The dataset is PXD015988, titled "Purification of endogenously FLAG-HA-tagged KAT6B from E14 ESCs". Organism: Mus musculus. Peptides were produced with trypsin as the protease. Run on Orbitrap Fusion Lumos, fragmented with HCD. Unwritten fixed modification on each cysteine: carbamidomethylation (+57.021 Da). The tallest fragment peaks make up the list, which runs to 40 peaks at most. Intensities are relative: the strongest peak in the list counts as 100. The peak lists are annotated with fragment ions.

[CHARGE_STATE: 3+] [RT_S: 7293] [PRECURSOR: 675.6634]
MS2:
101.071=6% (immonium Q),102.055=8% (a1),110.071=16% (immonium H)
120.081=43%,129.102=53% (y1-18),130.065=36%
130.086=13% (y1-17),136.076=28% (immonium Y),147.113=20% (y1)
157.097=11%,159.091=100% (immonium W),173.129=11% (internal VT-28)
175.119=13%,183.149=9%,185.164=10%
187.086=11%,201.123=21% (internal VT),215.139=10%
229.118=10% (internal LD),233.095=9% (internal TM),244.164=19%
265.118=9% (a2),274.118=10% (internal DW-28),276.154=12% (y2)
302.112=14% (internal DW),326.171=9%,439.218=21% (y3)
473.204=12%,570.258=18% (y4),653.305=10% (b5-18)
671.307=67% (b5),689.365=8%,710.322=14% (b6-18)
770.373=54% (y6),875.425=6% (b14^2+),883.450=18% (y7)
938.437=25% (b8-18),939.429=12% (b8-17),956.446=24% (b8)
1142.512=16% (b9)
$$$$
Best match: EYQHIGLDWLVTMYEK [secure]
Modified residues: none; Formula: C94H137N21O27S; Monoisotopic mass: 2023.9713 Da; Precursor mass error: -1.5 ppm; Share of listed intensity explained: 77%; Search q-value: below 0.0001; Neutral mass: 2023.968 Da